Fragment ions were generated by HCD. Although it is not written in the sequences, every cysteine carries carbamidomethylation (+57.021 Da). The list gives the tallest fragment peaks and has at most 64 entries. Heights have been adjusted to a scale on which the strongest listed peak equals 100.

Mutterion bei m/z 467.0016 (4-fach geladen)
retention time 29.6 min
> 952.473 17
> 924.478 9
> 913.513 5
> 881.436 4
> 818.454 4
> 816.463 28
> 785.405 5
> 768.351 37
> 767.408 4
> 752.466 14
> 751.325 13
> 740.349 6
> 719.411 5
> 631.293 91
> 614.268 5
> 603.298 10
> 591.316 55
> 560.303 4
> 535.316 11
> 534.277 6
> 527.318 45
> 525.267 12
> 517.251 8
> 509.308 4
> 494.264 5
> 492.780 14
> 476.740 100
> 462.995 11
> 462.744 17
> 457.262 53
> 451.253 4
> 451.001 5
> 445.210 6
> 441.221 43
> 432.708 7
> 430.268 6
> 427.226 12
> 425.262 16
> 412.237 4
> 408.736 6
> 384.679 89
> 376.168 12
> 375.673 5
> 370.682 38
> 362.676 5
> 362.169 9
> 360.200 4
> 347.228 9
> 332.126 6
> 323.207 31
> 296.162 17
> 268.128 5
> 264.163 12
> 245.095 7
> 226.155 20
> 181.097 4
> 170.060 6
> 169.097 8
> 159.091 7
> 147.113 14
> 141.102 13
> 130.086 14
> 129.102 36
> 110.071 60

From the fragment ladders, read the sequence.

The neutral mass calculated from the precursor m/z 467.0016 and charge 4+ is 1863.977 Da.

The y-ion series, read from the C-terminus, with a start of 19.018 (water plus a proton):
y1 147.113: +128.095 = K
y3 347.228: +200.115 = a gap that could be L/I + S, or T + V
y4 494.264: +147.036 = M(+15.99)
y5 591.316: +97.052 = P
y6 719.411: +128.095 = K
y7 816.463: +97.052 = P
y8 913.513: +97.050 = P
How far from the last y ion to MH+? 951.47 = a gap, not read here

The b series goes from the N-terminus, and its starting value is a proton (1.007):
b ion 517.251: +516.244 = a gap, not read here
b ion 631.293: +114.042 = N
b ion 768.351: +137.058 = H
b ion 881.436: +113.085 = L/I
b ion 952.473: +71.037 = A

Partial sequence: [gap 516.244]NHLAPPKPM(ox)[gap 200.115]K. I and L are not distinguished.

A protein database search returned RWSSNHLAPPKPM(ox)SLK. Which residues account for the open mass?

516.244 Da is RWSS, whose residues add up to 516.244.
200.115 Da is SL, whose residues add up to 200.116.
Total: 1863.978 Da calculated, 1863.977 Da from the precursor.

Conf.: 99%
Ion assignments: 110.071 (Imm-H) | 129.102 (y1-H2O) | 130.086 (y1-NH3) | 141.102 (internal AP-CO) | 147.113 (y1) | 159.091 (Imm-W) | 169.097 (internal AP) | 226.155 (internal PK) | 245.095 (internal PM(ox)) | 264.163 (y5-CH4SO++) | 296.162 (y5++) | 323.207 (internal PPK) | 332.126 (internal PM(ox)S) | 347.228 (y3) | 375.673 (b6-H2O++) | 376.168 (b6-NH3++) | 384.679 (b6++) | 408.736 (y7++) | 412.237 (y11+++) | 425.262 (y8-CH4SO++) | 430.268 (y4-CH4SO) | 432.708 (b7-NH3++) | 441.221 (b7++) | 445.210 (internal PM(ox)SL) | 451.001 (precursor-CH4SO++++) | 451.253 (precursor-CH4SO++++ isotope) | 457.262 (y8++) | 462.744 (precursor-NH3++++) | 462.995 (precursor-NH3++++ isotope) | 476.740 (b8++) | 492.780 (y9++) | 494.264 (y4) | 517.251 (b4) | 525.267 (b9++) | 527.318 (y5-CH4SO) | 591.316 (y5) | 603.298 (a5) | 614.268 (b5-NH3) | 631.293 (b5) | 719.411 (y6) | 751.325 (b6-NH3) | 752.466 (y7-CH4SO) | 768.351 (b6) | 816.463 (y7) | 881.436 (b7) | 913.513 (y8) | 924.478 (a8) | 952.473 (b8)